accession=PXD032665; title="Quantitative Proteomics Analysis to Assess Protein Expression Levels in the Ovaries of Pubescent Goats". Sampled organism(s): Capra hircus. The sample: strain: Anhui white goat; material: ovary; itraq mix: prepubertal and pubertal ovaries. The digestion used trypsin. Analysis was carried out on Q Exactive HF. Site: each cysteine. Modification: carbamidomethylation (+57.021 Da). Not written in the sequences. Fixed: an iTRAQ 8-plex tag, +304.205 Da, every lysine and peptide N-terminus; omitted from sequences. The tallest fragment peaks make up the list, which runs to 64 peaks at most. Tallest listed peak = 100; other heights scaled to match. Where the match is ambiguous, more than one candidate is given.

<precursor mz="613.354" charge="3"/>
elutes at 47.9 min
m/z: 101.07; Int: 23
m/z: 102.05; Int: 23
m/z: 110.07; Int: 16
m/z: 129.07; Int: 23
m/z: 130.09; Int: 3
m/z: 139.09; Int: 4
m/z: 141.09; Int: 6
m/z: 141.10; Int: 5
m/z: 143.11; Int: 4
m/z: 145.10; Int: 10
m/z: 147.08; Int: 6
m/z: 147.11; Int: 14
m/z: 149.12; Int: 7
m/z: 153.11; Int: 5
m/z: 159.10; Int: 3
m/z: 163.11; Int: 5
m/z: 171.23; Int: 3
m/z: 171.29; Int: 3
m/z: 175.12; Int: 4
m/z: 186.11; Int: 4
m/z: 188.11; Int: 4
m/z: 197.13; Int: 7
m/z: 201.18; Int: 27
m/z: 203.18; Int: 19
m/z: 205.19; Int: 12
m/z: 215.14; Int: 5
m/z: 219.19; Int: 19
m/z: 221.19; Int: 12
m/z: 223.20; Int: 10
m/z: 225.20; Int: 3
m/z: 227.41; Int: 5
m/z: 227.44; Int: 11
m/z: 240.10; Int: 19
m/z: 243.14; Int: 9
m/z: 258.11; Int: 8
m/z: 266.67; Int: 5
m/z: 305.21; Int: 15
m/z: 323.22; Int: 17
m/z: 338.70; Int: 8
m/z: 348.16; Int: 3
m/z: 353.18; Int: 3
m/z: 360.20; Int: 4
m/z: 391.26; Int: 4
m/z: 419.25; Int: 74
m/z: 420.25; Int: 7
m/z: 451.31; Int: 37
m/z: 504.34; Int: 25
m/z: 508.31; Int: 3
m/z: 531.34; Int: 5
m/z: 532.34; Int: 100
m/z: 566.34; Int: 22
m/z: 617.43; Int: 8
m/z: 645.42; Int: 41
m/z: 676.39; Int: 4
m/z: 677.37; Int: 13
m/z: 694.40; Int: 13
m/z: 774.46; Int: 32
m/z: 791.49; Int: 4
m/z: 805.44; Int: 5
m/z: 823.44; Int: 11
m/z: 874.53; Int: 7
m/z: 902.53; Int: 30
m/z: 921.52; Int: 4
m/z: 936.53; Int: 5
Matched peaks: y1 (451.31); y2 (566.34); y3 (694.40); y4 (823.44); y5 (936.53); b1 (419.25); b2 (532.34); b3 (645.42); b4 (774.46); b5 (902.53); y3-18 (676.39); y3-17 (677.37); y3-18^2+ (338.70); y4-18 (805.44); a1 (391.26); a2 (504.34); a3 (617.43); a5 (874.53); int EQ-18 (240.10); int EQ (258.11); Q immonium (101.07); E immonium (102.05)
Matches:
1) NLIEQLEQDK (99%)
Elemental formula: C66[13C]14H136N20[15N]2O26 | Monoisotopic mass: 1837.0407 Da | Share of listed intensity explained: 60%